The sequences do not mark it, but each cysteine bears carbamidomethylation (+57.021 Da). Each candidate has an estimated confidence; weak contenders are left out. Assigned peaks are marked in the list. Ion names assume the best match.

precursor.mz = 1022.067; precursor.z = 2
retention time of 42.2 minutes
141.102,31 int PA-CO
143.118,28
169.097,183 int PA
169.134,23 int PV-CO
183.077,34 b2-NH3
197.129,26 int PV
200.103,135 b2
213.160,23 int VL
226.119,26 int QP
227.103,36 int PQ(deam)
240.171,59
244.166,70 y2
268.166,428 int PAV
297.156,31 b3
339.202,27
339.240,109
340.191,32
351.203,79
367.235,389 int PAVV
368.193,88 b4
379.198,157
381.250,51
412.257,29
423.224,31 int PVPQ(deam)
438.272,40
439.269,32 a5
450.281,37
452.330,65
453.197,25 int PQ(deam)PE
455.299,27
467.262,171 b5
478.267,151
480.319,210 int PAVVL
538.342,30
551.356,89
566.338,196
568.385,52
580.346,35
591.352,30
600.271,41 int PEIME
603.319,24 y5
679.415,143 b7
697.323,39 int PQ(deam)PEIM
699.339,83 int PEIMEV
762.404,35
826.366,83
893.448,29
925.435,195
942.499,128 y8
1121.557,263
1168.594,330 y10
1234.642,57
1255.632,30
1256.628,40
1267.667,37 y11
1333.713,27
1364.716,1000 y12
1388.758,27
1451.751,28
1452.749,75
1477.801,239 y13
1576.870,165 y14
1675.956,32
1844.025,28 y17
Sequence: AQPAVVLPVPQ(deam)PEIMEVPK - confident, 99%
Formula: C94H155N21O27S
Monoisotopic mass: 2042.1122 Da
Intensity explained: 65%
Bonds covered: 11 of 18
Source protein: Beta-casein (CSN2, P05814)
Residues: 85-103

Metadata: The biological source of the sample is Homo sapiens. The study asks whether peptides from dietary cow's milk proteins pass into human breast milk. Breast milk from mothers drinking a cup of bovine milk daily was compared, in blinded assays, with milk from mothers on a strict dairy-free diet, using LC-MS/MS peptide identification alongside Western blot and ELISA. The sample: material: breast milk. Fragmentation technique: HCD.